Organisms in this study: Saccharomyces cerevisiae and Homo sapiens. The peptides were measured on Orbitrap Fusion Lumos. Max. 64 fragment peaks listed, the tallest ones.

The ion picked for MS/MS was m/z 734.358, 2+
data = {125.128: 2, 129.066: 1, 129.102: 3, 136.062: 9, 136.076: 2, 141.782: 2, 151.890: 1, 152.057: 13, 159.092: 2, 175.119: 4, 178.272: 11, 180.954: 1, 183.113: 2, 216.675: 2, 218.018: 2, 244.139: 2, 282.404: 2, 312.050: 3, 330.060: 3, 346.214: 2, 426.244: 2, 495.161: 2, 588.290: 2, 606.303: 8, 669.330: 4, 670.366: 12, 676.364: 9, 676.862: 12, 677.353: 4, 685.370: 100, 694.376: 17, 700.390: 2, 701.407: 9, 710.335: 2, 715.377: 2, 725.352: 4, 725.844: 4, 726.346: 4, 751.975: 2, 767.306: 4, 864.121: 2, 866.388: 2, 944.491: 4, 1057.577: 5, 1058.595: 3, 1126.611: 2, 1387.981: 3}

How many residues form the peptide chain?
Peptide length = 11 residues.

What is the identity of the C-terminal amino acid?
R = arginine.

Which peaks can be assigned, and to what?
175.119: y1 | 701.407: y5 | 944.491: y7 | 1057.577: y8 | 244.139: b2 | 767.306: b6 | 426.244: b4-98 | 669.330: b6-98 | 685.370: p-98^2 | 725.352: p-18^2 | 725.844: p-17^2 | 159.092: imm(W) | 726.346: p-17^2+i | 1058.595: y8+i

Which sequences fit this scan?
RSS(+79.97)IQDVQWIR
Posterior probability: 95%

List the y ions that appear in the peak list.
y1, y5, y7 and y8.